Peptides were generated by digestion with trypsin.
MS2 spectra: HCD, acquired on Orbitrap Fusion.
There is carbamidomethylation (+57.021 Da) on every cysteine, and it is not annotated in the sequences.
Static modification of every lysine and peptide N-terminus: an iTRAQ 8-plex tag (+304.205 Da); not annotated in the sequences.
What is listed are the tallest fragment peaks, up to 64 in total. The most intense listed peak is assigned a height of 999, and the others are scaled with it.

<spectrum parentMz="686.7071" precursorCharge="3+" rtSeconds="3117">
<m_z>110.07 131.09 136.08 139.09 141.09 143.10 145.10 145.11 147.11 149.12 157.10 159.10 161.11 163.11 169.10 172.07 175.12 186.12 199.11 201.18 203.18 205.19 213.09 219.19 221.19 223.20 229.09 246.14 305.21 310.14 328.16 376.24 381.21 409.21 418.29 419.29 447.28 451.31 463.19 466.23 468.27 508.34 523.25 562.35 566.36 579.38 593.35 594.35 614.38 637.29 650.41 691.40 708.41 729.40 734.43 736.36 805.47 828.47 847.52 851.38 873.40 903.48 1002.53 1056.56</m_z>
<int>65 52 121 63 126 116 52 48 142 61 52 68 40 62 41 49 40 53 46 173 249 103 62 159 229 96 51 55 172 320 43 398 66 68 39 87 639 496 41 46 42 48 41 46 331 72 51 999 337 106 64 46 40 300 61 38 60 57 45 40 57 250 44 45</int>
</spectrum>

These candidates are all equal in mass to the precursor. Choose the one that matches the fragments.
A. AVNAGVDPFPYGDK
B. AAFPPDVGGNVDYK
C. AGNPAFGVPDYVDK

Choice B, AAFPPDVGGNVDYK. How many b and y ions does each candidate match? 2 for A, 10 for B and 3 for C.

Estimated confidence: 0.99
Peak labels:
594.35: b3
447.28: b2
451.31: y1
376.24: b1
614.38: y2
566.36: a3
310.14: internal PPD
729.40: y3
903.48: b6
136.08: immonium Y
419.29: a2
213.09: internal PD
828.47: y4
157.10: internal VG
229.09: internal GGN
172.07: internal GN
466.23: internal PPDVG
691.40: b4
1056.56: y7